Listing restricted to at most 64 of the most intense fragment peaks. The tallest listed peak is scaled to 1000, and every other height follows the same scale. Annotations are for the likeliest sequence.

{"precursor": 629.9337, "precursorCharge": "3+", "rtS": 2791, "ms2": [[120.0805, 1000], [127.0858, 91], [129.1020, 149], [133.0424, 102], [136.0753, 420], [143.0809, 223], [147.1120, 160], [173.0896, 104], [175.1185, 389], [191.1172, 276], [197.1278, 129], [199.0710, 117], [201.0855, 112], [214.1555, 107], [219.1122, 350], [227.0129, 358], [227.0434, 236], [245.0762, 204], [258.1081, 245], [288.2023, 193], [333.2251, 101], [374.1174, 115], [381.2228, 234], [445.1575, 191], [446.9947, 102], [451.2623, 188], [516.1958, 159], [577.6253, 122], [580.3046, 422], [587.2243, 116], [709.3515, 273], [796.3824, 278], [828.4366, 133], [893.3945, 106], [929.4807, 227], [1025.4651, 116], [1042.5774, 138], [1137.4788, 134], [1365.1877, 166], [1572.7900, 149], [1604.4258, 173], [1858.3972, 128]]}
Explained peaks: {"175.1185": "y(1) +R", "288.2023": "y(2) +I", "451.2623": "y(3) +Y", "580.3046": "y(4) +E", "709.3515": "y(5) +E", "796.3824": "y(6) +S", "1025.4651": "y(8) +DN", "143.0809": "b(2) +AA", "258.1081": "b(3) +D", "516.1958": "b(5) +EE", "587.2243": "b(6) +A", "893.3945": "y(7)-NH3", "1137.4788": "y(9)-NH3", "173.0896": "internal EA-CO", "191.1172": "internal AF-CO", "201.0855": "internal EA", "219.1122": "internal AF", "245.0762": "internal DE", "374.1174": "internal DEE", "445.1575": "internal ADEE", "120.0805": "imm F", "136.0753": "imm Y"}
Shortlist: {"AADEEAFEDNSEEYIR": "high"}
Molecular formula: C79H114N20O34
Calculated monoisotopic mass: 1886.7806 Da
Precursor error: -0.7 ppm
Cleavages seen: 11 of 15
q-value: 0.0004
Protein match: Exportin-2 (CSE1L, P55060)
Position in protein: 356-371
Neutral mass: 1886.779 Da

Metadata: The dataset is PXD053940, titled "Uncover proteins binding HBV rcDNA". The sample originates from Homo sapiens. Sample details: strain: HepG2-NTCP-K7; material: cell extract; time: 5 min; extract: streptavidin bead pull-down, urea elution. The sample was digested using trypsin. Acquisition: HCD on Orbitrap Exploris 480.